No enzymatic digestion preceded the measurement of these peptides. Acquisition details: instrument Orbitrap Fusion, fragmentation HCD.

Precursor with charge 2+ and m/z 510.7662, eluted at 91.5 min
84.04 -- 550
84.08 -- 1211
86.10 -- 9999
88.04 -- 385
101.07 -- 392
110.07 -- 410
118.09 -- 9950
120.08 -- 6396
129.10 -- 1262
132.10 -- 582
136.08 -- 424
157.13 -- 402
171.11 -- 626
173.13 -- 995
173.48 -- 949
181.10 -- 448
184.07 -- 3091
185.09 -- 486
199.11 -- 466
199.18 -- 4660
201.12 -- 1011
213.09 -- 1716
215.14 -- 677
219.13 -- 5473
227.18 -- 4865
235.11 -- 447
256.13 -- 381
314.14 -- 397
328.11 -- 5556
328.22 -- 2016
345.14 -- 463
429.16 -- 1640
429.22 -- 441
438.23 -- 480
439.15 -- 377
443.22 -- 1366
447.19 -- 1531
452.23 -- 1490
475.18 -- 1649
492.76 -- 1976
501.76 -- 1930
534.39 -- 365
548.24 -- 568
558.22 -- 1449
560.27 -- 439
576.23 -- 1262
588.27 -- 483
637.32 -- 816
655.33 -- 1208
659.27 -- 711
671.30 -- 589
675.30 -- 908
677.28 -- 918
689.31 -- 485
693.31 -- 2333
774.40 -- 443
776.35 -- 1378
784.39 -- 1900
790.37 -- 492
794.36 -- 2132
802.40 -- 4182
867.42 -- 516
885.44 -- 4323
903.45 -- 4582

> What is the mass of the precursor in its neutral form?
The neutral mass is 1019.518 Da, from (m/z − 1.00728) × 2.

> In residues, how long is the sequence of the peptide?
Length: 9 residues.

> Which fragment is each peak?
- y1, 118.09
- y2, 219.13
- y6, 693.31
- y7, 794.36
- b2, 227.18
- b3, 328.22
- b6, 655.33
- b7, 802.40
- b8, 903.45
- y2-H2O, 201.12
- y6-H2O, 675.30
- y7-H2O, 776.35
- b6-H2O, 637.32
- b7-H2O, 784.39
- b8-H2O, 885.44
- a2, 199.18
- a7, 774.40
- precursor-H2O²⁺, 501.76
- int(TP-CO), 171.11
- int(TP-H2O), 181.10
- int(PD-CO), 185.09
- int(TP), 199.11
- int(PD), 213.09
- int(LT), 215.14
- int(TPD), 314.14
- int(PDD), 328.11
- int(TPDD), 429.16
- int(PDDF), 475.18
- int(PDDFT), 576.23
- imm. L/I, 86.10
- imm. D, 88.04
- imm. F, 120.08

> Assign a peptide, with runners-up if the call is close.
{"ILTPDDFTV": "99%"}